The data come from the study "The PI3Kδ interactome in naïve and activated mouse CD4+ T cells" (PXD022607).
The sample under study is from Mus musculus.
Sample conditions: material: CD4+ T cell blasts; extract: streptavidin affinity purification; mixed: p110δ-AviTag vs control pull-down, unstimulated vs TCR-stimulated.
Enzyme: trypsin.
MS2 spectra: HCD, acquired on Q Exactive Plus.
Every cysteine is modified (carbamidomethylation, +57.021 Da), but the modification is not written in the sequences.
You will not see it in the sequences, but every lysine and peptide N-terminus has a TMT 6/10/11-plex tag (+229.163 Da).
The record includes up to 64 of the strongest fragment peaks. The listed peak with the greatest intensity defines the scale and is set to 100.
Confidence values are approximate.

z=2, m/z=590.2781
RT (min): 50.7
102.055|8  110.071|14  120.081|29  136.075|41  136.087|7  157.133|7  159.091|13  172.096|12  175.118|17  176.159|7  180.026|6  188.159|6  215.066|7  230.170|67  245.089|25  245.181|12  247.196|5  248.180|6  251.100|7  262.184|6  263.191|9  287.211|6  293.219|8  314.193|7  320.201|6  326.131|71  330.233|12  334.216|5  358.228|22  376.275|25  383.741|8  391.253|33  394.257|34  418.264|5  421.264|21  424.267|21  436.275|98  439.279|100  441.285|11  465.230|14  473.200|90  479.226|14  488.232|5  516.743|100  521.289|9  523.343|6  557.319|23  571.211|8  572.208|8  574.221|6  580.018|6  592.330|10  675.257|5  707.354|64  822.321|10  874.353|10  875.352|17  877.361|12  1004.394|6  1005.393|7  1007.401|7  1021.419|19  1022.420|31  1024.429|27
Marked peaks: 473.200 = y4, 822.321 = y7 +YAD, 358.228 = b1 +Q, 521.289 = b2 +Y, 592.330 = b3 +A, 707.354 = b4 +D, 330.233 = a1, 120.081 = immonium F, 136.075 = immonium Y, 230.170 = whole tag
Sequence: QYADVEGF with a sodium ion in place of a proton (+21.982 Da) (unlocalised)
Assignment confidence: 0.90